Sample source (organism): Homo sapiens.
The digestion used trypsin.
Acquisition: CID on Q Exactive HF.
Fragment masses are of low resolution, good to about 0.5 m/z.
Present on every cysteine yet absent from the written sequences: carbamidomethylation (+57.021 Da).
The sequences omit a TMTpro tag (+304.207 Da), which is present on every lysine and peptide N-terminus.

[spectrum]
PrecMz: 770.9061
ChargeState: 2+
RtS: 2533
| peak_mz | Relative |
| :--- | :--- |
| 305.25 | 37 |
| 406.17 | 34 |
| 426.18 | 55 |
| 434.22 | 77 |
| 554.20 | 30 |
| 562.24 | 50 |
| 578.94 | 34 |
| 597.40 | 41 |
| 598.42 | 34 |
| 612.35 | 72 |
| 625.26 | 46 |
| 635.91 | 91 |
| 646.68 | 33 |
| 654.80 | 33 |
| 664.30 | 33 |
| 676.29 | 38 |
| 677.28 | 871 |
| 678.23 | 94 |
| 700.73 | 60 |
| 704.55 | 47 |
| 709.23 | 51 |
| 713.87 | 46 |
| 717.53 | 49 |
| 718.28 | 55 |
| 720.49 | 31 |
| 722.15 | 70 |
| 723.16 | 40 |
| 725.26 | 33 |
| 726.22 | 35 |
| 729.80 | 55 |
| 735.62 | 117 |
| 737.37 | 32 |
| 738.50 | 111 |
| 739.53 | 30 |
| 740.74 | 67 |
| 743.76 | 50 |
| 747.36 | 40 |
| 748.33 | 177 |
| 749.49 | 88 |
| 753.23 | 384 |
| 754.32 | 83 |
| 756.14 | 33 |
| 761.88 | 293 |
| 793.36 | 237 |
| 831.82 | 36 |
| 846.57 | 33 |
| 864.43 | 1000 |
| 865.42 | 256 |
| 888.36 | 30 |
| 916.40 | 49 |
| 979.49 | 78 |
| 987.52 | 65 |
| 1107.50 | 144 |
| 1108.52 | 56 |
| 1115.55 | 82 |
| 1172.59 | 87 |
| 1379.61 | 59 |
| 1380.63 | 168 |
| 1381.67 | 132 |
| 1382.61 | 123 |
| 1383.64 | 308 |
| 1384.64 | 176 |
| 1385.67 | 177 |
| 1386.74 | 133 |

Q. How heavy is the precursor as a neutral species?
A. 1539.798 Da, from (m/z − 1.00728) × 2.

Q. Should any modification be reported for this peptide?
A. No, none to report.

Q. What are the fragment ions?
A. 426.18 [y4], 625.26 [y6 +AQ], 793.36 [y8 +PA], 864.43 [y9 +A], 979.49 [y10 +D], 1107.50 [y11 +Q], 434.22 [b1 +E], 562.24 [b2 +Q], 677.28 [b3 +D], 748.33 [b4 +A], 916.40 [b6 +PA], 987.52 [b7 +A], 1115.55 [b8 +Q], 1172.59 [b9 +G], 406.17 [a1], 720.49 [a4], 761.88 [precursor-H2O^2], 678.23 [b3 M+1], 749.49 [b4 M+1], 865.42 [y9 M+1], 1108.52 [y11 M+1]

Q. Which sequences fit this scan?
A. EQDAPAAQGPPR [confident]